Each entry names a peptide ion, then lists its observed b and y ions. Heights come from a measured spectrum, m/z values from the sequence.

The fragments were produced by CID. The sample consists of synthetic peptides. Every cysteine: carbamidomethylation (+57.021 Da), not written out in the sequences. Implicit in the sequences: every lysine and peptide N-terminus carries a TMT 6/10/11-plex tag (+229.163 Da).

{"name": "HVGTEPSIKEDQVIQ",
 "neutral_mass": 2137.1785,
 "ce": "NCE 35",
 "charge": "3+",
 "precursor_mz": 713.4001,
 "ions": [[940.020, 100, "b13++"], [996.562, 81, "b14++"], [890.486, 23, "b12++"], [693.396, 9, "y10++"], [753.409, 9, "b5"], [826.456, 9, "b11++"], [704.422, 8, "b9++"], [768.943, 7, "b10++"], [260.160, 6, "y2"], [377.208, 2, "b5++"], [624.367, 2, "b4"], [469.251, 1, "b7++"], [525.793, 1, "b8++"], [1088.615, 1, "y7"]]}

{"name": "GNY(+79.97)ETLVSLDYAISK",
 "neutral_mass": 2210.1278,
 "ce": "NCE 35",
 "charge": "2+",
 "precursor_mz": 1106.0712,
 "ions": [[810.492, 100, "y5"], [1125.635, 78, "y8"], [1086.507, 71, "b7"], [1401.650, 67, "b10"], [463.308, 36, "y2"], [1224.704, 36, "y9"], [925.519, 29, "y6"], [987.439, 27, "b6"], [1038.603, 23, "y7"], [773.307, 18, "b4"], [1748.835, 18, "b13"], [376.276, 17, "y1"], [647.429, 17, "y4"], [1438.835, 17, "y11"], [576.392, 16, "y3"], [1337.788, 15, "y10"], [1635.750, 14, "b12"], [1564.713, 13, "b11"], [874.355, 10, "b5"], [644.264, 5, "b3"], [1567.878, 5, "y12"], [401.235, 4, "b2"], [1173.539, 4, "b8"], [1286.623, 4, "b9"], [962.979, 2, "y14++"], [1810.908, 2, "y13"], [1835.867, 2, "b14"], [1924.951, 2, "y14"], [719.921, 1, "y11++"]]}

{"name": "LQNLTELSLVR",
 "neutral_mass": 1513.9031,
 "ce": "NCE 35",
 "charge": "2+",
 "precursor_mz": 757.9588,
 "ions": [[928.530, 100, "b6"], [587.388, 91, "y5"], [1172.663, 75, "y10"], [698.440, 53, "b4"], [1044.605, 52, "y9"], [585.356, 50, "b3"], [817.478, 48, "y7"], [343.254, 45, "b1"], [799.488, 40, "b5"], [471.313, 38, "b2"], [1041.614, 36, "b7"], [930.562, 34, "y8"], [1340.799, 34, "b10"], [1128.646, 32, "b8"], [716.430, 19, "y6"], [1241.730, 16, "b9"], [586.835, 14, "y10++"], [474.303, 11, "y4"], [294.197, 5, "y5++"], [387.271, 4, "y3"], [274.187, 2, "y2"]]}

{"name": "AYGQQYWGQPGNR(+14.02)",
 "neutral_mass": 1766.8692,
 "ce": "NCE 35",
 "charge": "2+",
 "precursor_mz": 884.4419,
 "ions": [[1311.632, 100, "b9"], [940.473, 54, "b6"], [457.252, 44, "y4"], [777.409, 41, "b5"], [1126.552, 40, "b7"], [642.332, 39, "y6"], [828.411, 38, "y7"], [1467.676, 38, "y12"], [1304.613, 37, "y11"], [991.474, 36, "y8"], [649.351, 25, "b4"], [1119.533, 23, "y9"], [1183.573, 20, "b8"], [464.271, 16, "b2"], [1579.749, 14, "b12"], [301.207, 13, "b1"], [521.292, 9, "b3"], [1247.592, 9, "y10"], [585.310, 4, "y5"], [1465.706, 3, "b11"], [360.199, 2, "y3"], [734.342, 2, "y12++"], [624.299, 1, "y10++"]]}

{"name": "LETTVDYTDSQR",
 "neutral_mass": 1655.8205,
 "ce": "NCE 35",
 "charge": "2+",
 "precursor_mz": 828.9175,
 "ions": [[888.488, 100, "b6"], [769.348, 96, "y6"], [1267.625, 46, "b9"], [390.210, 41, "y3"], [1185.538, 21, "y10"], [472.297, 19, "b2"], [773.461, 14, "b5"], [343.254, 12, "b1"], [674.392, 12, "b4"], [1314.581, 12, "y11"], [884.374, 11, "y7"], [1051.551, 9, "b7"], [573.345, 8, "b3"], [1084.491, 8, "y9"], [983.443, 7, "y8"], [1152.599, 5, "b8"], [1482.716, 5, "b11"], [505.237, 4, "y4"], [606.284, 3, "y5"], [1354.658, 3, "b10"], [303.178, 1, "y2"]]}

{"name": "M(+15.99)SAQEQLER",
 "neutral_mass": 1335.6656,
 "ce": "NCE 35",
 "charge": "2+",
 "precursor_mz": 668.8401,
 "ions": [[545.304, 100, "y4"], [960.474, 76, "y8"], [792.376, 52, "b5"], [1162.561, 50, "b8"], [873.442, 40, "y7"], [920.435, 24, "b6"], [802.405, 19, "y6"], [1033.519, 17, "b7"], [377.206, 14, "b1"], [535.275, 14, "b3"], [304.162, 10, "y2"], [674.347, 10, "y5"], [417.246, 7, "y3"], [464.238, 7, "b2"]]}

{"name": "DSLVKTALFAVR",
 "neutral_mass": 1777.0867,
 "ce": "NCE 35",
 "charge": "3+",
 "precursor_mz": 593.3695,
 "ions": [[717.456, 100, "y11++"], [752.961, 87, "b10++"], [644.382, 61, "b4"], [802.495, 32, "b11++"], [551.847, 12, "b6++"], [501.323, 11, "b5++"], [617.398, 10, "y9++"], [345.197, 8, "b1"], [587.366, 8, "b7++"], [673.940, 8, "y10++"], [777.462, 7, "y7"], [545.313, 6, "b3"], [567.863, 5, "y8++"], [175.119, 4, "y1"], [432.229, 4, "b2"], [605.377, 4, "y5"], [676.414, 4, "y6"], [492.293, 3, "y4"]]}

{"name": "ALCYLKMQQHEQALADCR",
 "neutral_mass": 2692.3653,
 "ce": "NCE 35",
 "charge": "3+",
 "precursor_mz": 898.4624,
 "ions": [[1180.119, 100, "b16++"], [866.476, 40, "b10++"], [335.150, 23, "y2"], [797.946, 13, "b9++"], [1030.545, 13, "b13++"], [995.026, 11, "b12++"], [1122.605, 10, "b15++"], [733.917, 8, "b8++"], [930.997, 7, "b11++"], [1087.087, 6, "b14++"], [1197.090, 6, "y17++"], [604.367, 5, "b6++"], [833.393, 5, "y7"], [1099.495, 5, "y9"], [1140.548, 5, "y16++"], [1260.134, 5, "b17++"], [669.888, 4, "b7++"], [922.459, 4, "y13++"], [962.436, 4, "y8"], [634.298, 3, "y5"], [705.335, 3, "y6"], [850.469, 3, "b5"], [1060.533, 3, "y15++"], [1227.553, 3, "y10"], [1594.885, 3, "b9"], [301.207, 2, "b1"], [414.291, 2, "b2"], [521.214, 2, "y4"], [574.322, 2, "b3"], [737.385, 2, "b4"], [1207.727, 2, "b6"], [1338.768, 2, "b7"], [1355.612, 2, "y11"], [1466.826, 2, "b8"], [1486.653, 2, "y12"], [353.171, 1, "y6++"], [678.310, 1, "y11++"]]}

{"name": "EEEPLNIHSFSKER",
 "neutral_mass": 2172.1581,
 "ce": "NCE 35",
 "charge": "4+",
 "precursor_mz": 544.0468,
 "ions": [[617.298, 100, "b3"], [673.873, 84, "y9++"], [560.309, 57, "y7++"], [519.630, 50, "y11+++"], [491.780, 45, "y6++"], [374.729, 22, "y4++"], [667.023, 15, "b13+++"], [449.584, 14, "y9+++"], [941.478, 12, "b6"], [448.264, 9, "y5++"], [827.435, 9, "b5"], [596.314, 8, "b8++"], [730.415, 8, "y10++"], [778.941, 8, "y11++"], [488.255, 7, "b2"], [411.570, 6, "y8+++"], [1054.562, 6, "b7"], [661.419, 4, "y3"], [714.351, 4, "b4"], [639.830, 3, "b9++"], [175.119, 2, "y1"], [359.213, 2, "b1"], [487.279, 2, "y10+++"], [562.644, 2, "y12+++"], [713.364, 1, "b10++"]]}

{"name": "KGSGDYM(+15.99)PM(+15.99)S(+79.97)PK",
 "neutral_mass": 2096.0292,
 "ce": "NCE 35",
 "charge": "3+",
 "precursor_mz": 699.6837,
 "ions": [[473.328, 100, "y2"], [452.269, 82, "b5++"], [607.318, 42, "b7++"], [1213.629, 17, "b7"], [442.711, 15, "y5++"], [640.327, 14, "y3"], [884.415, 14, "y5"], [533.800, 10, "b6++"], [394.185, 9, "y4++"], [729.362, 7, "b9++"], [903.530, 7, "b5"], [376.276, 6, "y1"], [1066.593, 6, "b6"], [1194.514, 6, "y7"], [655.274, 5, "y8++"], [787.362, 5, "y4"], [655.844, 4, "b8++"], [683.785, 4, "y9++"], [755.811, 3, "y11++"], [394.755, 2, "b4++"], [587.428, 2, "b1"], [788.503, 2, "b4"], [812.861, 2, "b10++"], [366.244, 1, "b3++"], [597.760, 1, "y7++"]]}

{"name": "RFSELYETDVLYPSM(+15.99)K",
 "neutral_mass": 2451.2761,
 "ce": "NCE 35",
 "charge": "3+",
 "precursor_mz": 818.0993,
 "ions": [[791.919, 100, "b11++"], [873.451, 98, "b12++"], [707.396, 62, "y4"], [685.843, 55, "b9++"], [735.377, 52, "b10++"], [870.459, 21, "y5"], [354.202, 8, "y4++"], [376.276, 8, "y1"], [983.543, 8, "y6"], [1582.831, 5, "b11"], [435.733, 4, "y5++"], [577.806, 4, "b7++"], [610.343, 4, "y3"], [1082.612, 4, "y7"], [1745.895, 4, "b12"], [965.493, 3, "b14++"], [523.311, 2, "y2"], [628.330, 2, "b8++"], [714.368, 2, "y10++"], [749.414, 2, "b4"], [921.977, 2, "b13++"], [1025.562, 2, "b6"], [1039.011, 2, "b15++"], [1469.747, 2, "b10"], [375.211, 1, "b4++"], [513.284, 1, "b6++"], [1154.604, 1, "b7"], [1370.679, 1, "b9"]]}

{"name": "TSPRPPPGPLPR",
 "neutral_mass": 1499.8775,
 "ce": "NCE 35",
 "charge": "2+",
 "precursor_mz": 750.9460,
 "ions": [[830.488, 100, "y8"], [671.404, 43, "b4"], [615.364, 23, "b10++"], [733.436, 22, "y7"], [1229.720, 20, "b10"], [418.250, 18, "b2"], [663.890, 14, "b11++"], [542.325, 11, "y10++"], [1326.773, 11, "b11"], [331.218, 9, "b1"], [636.383, 7, "y6"], [558.822, 6, "b9++"], [585.841, 6, "y11++"], [1019.584, 6, "b8"], [272.172, 5, "y2"], [482.309, 4, "y4"], [1083.642, 4, "y10"], [415.748, 3, "y8++"], [510.295, 2, "b8++"], [539.330, 2, "y5"], [515.303, 1, "b3"], [1116.636, 1, "b9"], [1170.674, 1, "y11"]]}